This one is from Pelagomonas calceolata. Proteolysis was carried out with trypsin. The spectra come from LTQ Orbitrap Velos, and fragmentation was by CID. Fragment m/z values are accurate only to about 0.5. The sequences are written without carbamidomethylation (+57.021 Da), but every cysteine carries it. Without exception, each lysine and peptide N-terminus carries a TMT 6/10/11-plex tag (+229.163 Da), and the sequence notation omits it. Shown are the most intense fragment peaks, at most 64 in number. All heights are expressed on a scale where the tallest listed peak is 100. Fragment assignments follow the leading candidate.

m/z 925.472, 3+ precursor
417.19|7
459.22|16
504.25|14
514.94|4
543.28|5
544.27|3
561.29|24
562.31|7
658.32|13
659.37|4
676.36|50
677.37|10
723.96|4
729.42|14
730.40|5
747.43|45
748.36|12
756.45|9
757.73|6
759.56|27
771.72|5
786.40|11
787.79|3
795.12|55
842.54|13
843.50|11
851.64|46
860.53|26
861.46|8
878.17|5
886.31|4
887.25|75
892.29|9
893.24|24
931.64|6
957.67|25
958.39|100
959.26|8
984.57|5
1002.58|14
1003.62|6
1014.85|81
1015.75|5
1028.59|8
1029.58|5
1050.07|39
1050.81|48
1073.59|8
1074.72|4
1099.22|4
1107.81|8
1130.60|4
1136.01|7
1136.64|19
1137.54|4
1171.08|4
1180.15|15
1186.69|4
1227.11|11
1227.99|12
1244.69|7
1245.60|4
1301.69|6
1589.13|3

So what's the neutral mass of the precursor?
The m/z less the proton mass (1.00728), all multiplied by 3, is 2773.394 Da.

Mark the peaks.
- 417.19: y_3
- 459.22: b_2
- 504.25: y_4
- 543.28: y_5-H2O
- 561.29: y_5
- 562.31: y_5 13C
- 658.32: y_6-H2O
- 676.36: y_6
- 677.37: y_6 13C
- 729.42: y_7-H2O
- 747.43: y_7
- 748.36: y_7 13C
- 756.45: b_5
- 759.56: b_13²⁺
- 795.12: b_14²⁺
- 842.54: b_15-H2O²⁺ or y_8-H2O
- 851.64: b_15²⁺
- 860.53: y_8
- 861.46: y_8 13C
- 878.17: b_16-H2O²⁺
- 887.25: b_16²⁺
- 931.64: y_9
- 957.67: b_7 or y_20-H2O²⁺
- 958.39: b_18²⁺
- 984.57: y_10-H2O
- 1002.58: y_10
- 1003.62: y_10 13C
- 1014.85: b_19²⁺
- 1028.59: b_8
- 1029.58: b_8 13C
- 1050.07: b_20²⁺
- 1073.59: y_11
- 1074.72: y_11 13C
- 1107.81: b_21²⁺
- 1136.01: b_22²⁺
- 1186.69: y_12
- 1227.11: b_24-H2O²⁺
- 1244.69: b_10
- 1245.60: b_10 13C

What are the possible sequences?
TQPSLSNASESDAALAAALADGSLER [99%]

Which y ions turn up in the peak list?
y3, y4, y5, y6, y7, y8, y9, y10, y11 and y12.

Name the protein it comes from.
VHS domain-containing protein (PECAL_4P23260, A0A8J2X0G8), residues 149 to 174.

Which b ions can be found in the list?
b2, b5, b8, b10, b13, b14, b15, b16, b18, b19, b20, b21 and b22.

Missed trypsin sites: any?
Missed cleavages: none.